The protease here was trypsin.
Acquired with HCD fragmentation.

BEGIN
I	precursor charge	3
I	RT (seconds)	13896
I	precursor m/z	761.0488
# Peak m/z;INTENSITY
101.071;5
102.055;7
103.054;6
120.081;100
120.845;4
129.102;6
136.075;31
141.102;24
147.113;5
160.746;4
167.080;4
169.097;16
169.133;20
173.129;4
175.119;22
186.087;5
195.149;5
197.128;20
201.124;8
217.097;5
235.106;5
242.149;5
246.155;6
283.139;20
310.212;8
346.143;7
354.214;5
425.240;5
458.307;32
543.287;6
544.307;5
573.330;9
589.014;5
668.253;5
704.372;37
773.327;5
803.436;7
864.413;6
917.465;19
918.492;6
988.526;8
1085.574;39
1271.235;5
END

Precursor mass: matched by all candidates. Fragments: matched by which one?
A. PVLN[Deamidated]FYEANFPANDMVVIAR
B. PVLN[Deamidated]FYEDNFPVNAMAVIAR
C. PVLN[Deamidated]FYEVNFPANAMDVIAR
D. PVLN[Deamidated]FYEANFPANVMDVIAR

The answer is D, PVLN[Deamidated]FYEANFPANVMDVIAR. Matching the b and y ions to the spectrum gives 11 for A, 7 for B, 9 for C and 13 for D.

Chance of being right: 98%
Explained peaks:
y(1) +R: 175.119
y(2) +A: 246.155
y(4) +VI: 458.307
y(5) +D: 573.330
y(6) +M: 704.372
y(7) +V: 803.436
y(9) +AN: 988.526
y(10) +P: 1085.574
y(10)²⁺: 543.287
b(2) +PV: 197.128
b(3) +L: 310.212
b(4) +N[Deamidated]: 425.240
b(7) +FYE: 864.413
a(2): 169.133
PA-CO internal: 141.102
PA internal: 169.097
AN internal: 186.087
PAN internal: 283.139
VMD internal: 346.143
imm(E): 102.055
imm(F): 120.081
imm(Y): 136.075